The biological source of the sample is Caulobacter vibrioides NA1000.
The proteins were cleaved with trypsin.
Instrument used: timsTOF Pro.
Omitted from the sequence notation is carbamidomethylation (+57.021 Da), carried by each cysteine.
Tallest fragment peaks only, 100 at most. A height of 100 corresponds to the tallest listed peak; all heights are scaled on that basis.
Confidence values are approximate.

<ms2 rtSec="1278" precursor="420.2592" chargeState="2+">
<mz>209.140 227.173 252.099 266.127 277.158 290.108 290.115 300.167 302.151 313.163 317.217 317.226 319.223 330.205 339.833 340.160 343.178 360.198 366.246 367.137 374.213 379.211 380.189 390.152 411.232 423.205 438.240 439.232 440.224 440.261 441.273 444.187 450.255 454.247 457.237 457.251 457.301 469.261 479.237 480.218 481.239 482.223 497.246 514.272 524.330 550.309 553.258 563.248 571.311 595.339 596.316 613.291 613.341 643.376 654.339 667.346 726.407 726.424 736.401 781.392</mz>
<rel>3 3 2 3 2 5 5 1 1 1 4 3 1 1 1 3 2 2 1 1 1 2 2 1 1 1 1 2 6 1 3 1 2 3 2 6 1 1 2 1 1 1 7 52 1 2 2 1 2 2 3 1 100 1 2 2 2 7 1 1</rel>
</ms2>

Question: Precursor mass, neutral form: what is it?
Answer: The expression (m/z − 1.00728) × 2 evaluates to 838.504 Da.

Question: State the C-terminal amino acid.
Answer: R = arginine.

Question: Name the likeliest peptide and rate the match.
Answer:
1. LIVGPNAR [99%]

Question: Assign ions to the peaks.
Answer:
mz,ion
227.173,b2
340.160,int(GPNA)
360.198,y3
440.224,y4-NH3
457.251,y4
497.246,y5-NH3
514.272,y5
596.316,y6-NH3
613.341,y6
726.424,y7

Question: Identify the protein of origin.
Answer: Bactofilin B BacB (bacB, A0A0H3CDZ6), residues 78 to 85.

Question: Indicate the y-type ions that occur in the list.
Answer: y3, y4, y5, y6 and y7.

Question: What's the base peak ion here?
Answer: m/z 613.341 is assigned as y6, that is, the last 6 residues (VGPNAR), charge 1+.